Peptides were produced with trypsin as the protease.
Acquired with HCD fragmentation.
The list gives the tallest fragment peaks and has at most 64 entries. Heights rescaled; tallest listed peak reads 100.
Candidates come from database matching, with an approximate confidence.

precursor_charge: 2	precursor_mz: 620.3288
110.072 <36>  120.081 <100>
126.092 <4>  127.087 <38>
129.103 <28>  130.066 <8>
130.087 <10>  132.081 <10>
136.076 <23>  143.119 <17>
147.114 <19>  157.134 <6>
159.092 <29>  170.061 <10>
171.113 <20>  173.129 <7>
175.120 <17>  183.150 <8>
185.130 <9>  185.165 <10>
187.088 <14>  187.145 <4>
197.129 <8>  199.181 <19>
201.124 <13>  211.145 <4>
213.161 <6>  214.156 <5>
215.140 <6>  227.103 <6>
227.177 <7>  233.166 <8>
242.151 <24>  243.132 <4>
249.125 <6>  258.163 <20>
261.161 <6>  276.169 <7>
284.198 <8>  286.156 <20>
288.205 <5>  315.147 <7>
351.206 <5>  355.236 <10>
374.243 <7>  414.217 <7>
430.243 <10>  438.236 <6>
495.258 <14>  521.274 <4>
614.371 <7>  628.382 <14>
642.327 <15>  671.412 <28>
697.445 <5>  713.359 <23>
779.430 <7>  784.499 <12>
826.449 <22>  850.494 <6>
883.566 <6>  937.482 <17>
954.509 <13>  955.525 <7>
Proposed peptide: VWQIAFGSGFK [95%] or VWQLAFGSGFK [5%]
Mods: none | Molecular formula: C61H86N14O14 | Intensity explained: 40% | Cleavages seen: 8 of 10
Annotation for the first candidate: y1 = 147.114, y3 = 351.206, y4 = 438.236, y5 = 495.258, y6 = 642.327, y7 = 713.359, y8 = 826.449, y9 = 954.509, b2 = 286.156, b3 = 414.217, y1-H2O = 129.103, y1-NH3 = 130.087, y9-NH3 = 937.482, a2 = 258.163, F immonium = 120.081, W immonium = 159.092